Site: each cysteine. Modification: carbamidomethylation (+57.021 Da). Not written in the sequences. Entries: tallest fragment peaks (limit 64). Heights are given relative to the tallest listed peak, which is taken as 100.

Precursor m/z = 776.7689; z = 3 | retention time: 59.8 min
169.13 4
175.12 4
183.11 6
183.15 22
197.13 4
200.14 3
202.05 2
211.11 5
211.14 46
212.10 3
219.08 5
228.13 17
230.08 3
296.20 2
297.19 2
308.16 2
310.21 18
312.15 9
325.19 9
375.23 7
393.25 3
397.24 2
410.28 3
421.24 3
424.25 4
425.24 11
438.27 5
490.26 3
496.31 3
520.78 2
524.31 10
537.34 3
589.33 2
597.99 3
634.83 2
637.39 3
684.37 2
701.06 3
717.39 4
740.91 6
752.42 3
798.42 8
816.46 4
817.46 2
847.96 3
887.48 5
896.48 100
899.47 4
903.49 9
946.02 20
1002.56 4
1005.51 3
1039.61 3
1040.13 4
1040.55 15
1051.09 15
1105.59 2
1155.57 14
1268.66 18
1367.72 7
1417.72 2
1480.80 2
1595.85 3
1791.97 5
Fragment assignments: 175.12 [y(1)+], 375.23 [y(3)+], 490.26 [y(4)+], 589.33 [y(5)+], 717.39 [y(6)+], 816.46 [y(7)+], 903.49 [y(8)+], 1040.55 [y(9)+], 520.78 [y(9)++], 1155.57 [y(10)+], 1268.66 [y(11)+], 634.83 [y(11)++], 1367.72 [y(12)+], 684.37 [y(12)++], 1480.80 [y(13)+], 740.91 [y(13)++], 1595.85 [y(14)+], 798.42 [y(14)++], 847.96 [y(15)++], 1791.97 [y(16)+], 896.48 [y(16)++], 946.02 [y(17)++], 1002.56 [y(18)++], 1051.09 [y(19)++], 701.06 [y(19)+++], 228.13 [b(2)+], 325.19 [b(3)+], 438.27 [b(4)+], 537.34 [b(5)+], 887.48 [y(16)-H2O++], 211.11 [b(2)-NH3+], 308.16 [b(3)-NH3+], 421.24 [b(4)-NH3+], 200.14 [a(2)+], 297.19 [a(3)+], 410.28 [a(4)+], 169.13 [int VP-CO], 183.15 [int PL-CO], 197.13 [int VP], 211.14 [int PL], 212.10 [int NP], 296.20 [int VPV], 310.21 [int PLV], 312.15 [int PVD], 424.25 [int NPLV], 425.24 [int PVDL], 524.31 [int PVDLV], 637.39 [int PVDLVI]
Sequences that fit:
1) INPLVPVDLVIDHSVQVDVTR (prob. 99%)
Mods: none; Formula: C104H174N28O32; Theoretical neutral mass: 2327.2849 Da; Precursor error: -0.0 ppm; Matched intensity: 90%; Bonds covered: 18 of 20; Neutral mass: 2327.285 Da

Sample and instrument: Peptides were produced with trypsin as the protease. Acquired on Q Exactive HF.